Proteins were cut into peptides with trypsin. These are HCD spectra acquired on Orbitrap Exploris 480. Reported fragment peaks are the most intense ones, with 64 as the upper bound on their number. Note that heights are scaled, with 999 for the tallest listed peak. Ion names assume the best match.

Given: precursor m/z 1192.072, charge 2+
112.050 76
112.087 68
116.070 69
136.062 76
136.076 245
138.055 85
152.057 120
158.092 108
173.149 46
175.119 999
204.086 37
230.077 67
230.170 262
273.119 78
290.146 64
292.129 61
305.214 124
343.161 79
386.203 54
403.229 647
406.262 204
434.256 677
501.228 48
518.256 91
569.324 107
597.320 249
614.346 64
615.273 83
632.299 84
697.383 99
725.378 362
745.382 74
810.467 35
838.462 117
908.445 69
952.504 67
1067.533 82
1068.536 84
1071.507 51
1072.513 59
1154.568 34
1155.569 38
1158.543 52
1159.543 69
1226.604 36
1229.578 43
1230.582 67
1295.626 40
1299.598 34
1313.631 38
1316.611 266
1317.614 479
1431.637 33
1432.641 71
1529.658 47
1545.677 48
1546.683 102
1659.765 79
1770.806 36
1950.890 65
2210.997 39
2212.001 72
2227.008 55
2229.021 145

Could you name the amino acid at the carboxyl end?
Arginine [R].

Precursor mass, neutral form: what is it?
(m/z − 1.00728) × 2 = 2382.129 Da.

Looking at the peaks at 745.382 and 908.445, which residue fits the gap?
The gap equals 163.063 and corresponds to tyrosine (Y), which has a residue mass of 163.063.

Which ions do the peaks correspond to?
175.119 -> y1, 434.256 -> b1, 403.229 -> y3, 725.378 -> b3, 1316.611 -> y11, 597.320 -> b2, 136.076 -> Y immonium, 406.262 -> a1, 305.214 -> tag ion, 838.462 -> b4, 158.092 -> y1-NH3, 569.324 -> a2, 697.383 -> a3, 518.256 -> y4, 632.299 -> y5, 1068.536 -> b6 iso1, 615.273 -> y5-NH3, 1067.533 -> b6, 343.161 -> int. LND, 273.119 -> y2-NH3, 745.382 -> y6, 908.445 -> y7, 1159.543 -> y9 iso1, 112.087 -> R-NH3 immonium, 230.077 -> int. ND, 952.504 -> b5, 290.146 -> y2, 292.129 -> int. YQ, 1072.513 -> y8 iso1, 386.203 -> y3-NH3, 1158.543 -> y9, 1071.507 -> y8, 1545.677 -> y13, 501.228 -> y4-NH3, 1229.578 -> y10, 1155.569 -> b7 iso1, 810.467 -> a4, 1154.568 -> b7, 1431.637 -> y12

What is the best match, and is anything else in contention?
(tmtpro)-EYQLNDSASYYLNDLDR (confidence 99%)

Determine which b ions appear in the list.
b1, b2, b3, b4, b5, b6 and b7.